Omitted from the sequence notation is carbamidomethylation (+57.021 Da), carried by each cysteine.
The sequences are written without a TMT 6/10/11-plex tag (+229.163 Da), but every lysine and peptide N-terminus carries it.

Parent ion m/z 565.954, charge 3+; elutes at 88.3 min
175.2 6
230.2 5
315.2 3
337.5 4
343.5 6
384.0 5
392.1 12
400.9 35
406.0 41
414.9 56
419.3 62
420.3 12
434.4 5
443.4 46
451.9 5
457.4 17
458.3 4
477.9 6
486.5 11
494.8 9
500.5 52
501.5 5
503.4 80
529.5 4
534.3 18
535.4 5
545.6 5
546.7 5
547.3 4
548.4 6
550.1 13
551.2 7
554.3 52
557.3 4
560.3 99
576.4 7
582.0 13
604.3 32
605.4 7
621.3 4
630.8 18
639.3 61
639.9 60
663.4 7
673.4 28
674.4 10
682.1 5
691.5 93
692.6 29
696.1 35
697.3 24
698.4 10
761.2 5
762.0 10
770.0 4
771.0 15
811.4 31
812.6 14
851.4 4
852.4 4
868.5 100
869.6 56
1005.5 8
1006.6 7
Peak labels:
- 175.2: y1 +R
- 419.3: y3 +LM
- 534.3: y4 +D
- 811.4: y6 +NY
- 868.5: y7 +G
- 1005.5: y8 +H
- 503.4: y8++
- 546.7: y9++ +S
- 457.4: b2 +LN
- 604.3: b3 +F
- 691.5: b4 +S
- 414.9: b5++ +H
- 443.4: b6++ +G
- 500.5: b7++ +N
- 582.0: b8++ +Y
- 639.3: b9++ +D
- 696.1: b10++ +L
- 851.4: y7-NH3
- 673.4: b4-H2O
- 576.4: a3
- 560.3: precursor-H2O+++
- 420.3: y3 M+1
- 458.3: b2 M+1
- 535.4: y4 M+1
- 605.4: b3 M+1
- 692.6: b4 M+1
- 812.6: y6 M+1
- 869.6: y7 M+1
Rank 1: LNFSHGNYDLMR [confident, 99%]
Mods: only the fixed ones; Calculated mass: 1694.8402 Da; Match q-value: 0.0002; Neutral mass: 1694.840 Da

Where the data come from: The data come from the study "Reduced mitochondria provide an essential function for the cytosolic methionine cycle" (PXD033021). Source species: Paratrimastix pyriformis. Sample conditions: material: cells; tmt channels: differential centrifugation subcellular fractions (LOPIT). Enzymatic digestion was performed using trypsin. Instrument: Orbitrap Fusion, CID. Fragments were measured at unit resolution, so match them within 0.5 m/z.